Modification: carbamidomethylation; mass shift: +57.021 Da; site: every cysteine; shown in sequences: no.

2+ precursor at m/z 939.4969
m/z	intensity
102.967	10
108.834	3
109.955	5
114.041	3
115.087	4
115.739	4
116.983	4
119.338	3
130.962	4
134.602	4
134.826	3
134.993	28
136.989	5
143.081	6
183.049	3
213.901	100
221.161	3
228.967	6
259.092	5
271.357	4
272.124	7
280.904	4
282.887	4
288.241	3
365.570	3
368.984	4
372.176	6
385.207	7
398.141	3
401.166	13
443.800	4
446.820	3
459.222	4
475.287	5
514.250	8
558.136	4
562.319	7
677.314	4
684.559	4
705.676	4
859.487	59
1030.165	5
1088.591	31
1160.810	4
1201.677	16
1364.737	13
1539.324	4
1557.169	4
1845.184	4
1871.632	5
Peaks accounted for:
y4: 475.287
y5 +S: 562.319
y8 +PTV: 859.487
y10 +TQ: 1088.591
y11 +I: 1201.677
y12 +Y: 1364.737
b2 +AA: 143.081
b3 +E: 272.124
b4 +E: 401.166
b5 +L: 514.250
b6 +Y: 677.314
a2: 115.087
int. EEL: 372.176
int. PTVS: 385.207
Candidate: AAEELYITQPTVSSQIK
Est. probability: 99%
Other possibilities: none in contention
PTMs: none
Intensity explained: 41%
Cleavages seen: 9 of 16
From protein: Rubisco operon transcriptional regulator (rbcR, P73862)
Organism: Synechocystis sp.
Neutral mass: 1876.979 Da

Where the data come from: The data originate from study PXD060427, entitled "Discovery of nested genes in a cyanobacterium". Biological source: Synechocystis sp. PCC 6803. Sample conditions: strain: PCC 6803 wild type; material: cells; genotype: wild type carrying rhamnose-inducible FLAG-tagged protein plasmid; medium: CD medium, high-density cultivation; time: 24 h after rhamnose induction; extract: anti-FLAG co-immunoprecipitation eluate. Proteolysis was carried out with trypsin. Run on Q Exactive HF. The software merged each recognised isotope cluster into one peak at charge 1.